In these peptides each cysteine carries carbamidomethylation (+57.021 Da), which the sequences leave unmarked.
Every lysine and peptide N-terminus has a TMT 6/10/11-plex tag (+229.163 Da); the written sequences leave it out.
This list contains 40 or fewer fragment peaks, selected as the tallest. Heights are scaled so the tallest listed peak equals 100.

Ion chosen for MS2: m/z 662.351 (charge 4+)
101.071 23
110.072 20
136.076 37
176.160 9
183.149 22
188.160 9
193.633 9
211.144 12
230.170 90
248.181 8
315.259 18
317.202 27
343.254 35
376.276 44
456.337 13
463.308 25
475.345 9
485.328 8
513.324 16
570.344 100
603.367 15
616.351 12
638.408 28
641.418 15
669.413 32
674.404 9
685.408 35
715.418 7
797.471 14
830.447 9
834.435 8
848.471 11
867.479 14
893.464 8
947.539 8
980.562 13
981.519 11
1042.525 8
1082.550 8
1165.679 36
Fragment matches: 376.276 is y1, 463.308 is y2, 317.202 is b1, 513.324 is b3, 570.344 is b4, 669.413 is b5, 797.471 is b6, 603.367 is y4-CH4SO, 674.404 is y5-CH4SO, 834.435 is y6-CH4SO, 1082.550 is y8-CH4SO, 485.328 is a3, 641.418 is a5, 101.071 is immonium Q, 110.072 is immonium H, 230.170 is cleaved tag
Ranking:
* SPVGVQPILNEHTFCAGM(ox)SK [0.90]
Modified residues: oxidation on M18; Elemental formula: C110[13C]8H190N28[15N]2O34S2; Theoretical neutral mass: 2645.3711 Da; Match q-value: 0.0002; Order not fixed by the main ion series: P2-V3, P7-M18
Apparently also in the isolation window: LINDYVK [z=2] - 456.337 is b2, 475.345 is y2, 638.408 is y3, 685.408 is b4, 848.471 is b5, 867.479 is y5, 947.539 is b6, 980.562 is y6

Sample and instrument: Sampled organism(s): Canis lupus familiaris. Experimental condition: material: blood plasma. Digestion protease: trypsin. For these measurements the instrument was Q Exactive Plus.